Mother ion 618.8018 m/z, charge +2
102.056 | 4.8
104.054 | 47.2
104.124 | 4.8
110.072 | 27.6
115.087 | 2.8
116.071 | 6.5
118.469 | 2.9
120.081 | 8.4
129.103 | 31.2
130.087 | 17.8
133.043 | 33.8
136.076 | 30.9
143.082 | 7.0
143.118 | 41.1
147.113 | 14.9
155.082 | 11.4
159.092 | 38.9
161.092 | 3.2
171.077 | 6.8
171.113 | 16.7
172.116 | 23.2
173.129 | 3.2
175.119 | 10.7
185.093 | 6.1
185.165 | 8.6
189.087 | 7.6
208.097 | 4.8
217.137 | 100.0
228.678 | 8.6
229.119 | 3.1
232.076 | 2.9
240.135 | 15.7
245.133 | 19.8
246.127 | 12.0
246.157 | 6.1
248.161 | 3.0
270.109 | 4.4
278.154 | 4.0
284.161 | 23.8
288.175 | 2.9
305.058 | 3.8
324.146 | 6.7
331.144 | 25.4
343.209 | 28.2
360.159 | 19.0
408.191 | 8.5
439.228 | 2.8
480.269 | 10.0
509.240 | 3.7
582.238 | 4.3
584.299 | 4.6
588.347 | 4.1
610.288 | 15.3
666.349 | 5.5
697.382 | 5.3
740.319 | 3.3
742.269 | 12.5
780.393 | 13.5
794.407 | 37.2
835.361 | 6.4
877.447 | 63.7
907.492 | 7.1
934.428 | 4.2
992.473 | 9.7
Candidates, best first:
* MLDPGLTTC[+71.0371]SK | likely, 75%
* none of these | long shot, 25%
Peaks accounted for: 217.137 [a2]; 877.447 [y8]; 104.054 [imm. M]; 129.103 [y1-18]; 245.133 [b2]; 360.159 [b3]; 130.087 [y1-17]; 610.288 [y5]; 147.113 [y1]; 780.393 [y7]; 992.473 [y9]; 408.191 [y3]; 270.109 [int(DPG)]; 509.240 [y4]; 439.228 [y8^2+]

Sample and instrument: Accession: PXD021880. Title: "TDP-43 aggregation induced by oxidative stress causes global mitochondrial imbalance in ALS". Taxon: Mus musculus. enzyme=trypsin. Data were collected on Q Exactive HF. Fragment peaks have been charge-reduced to 1+ wherever their charge could be determined.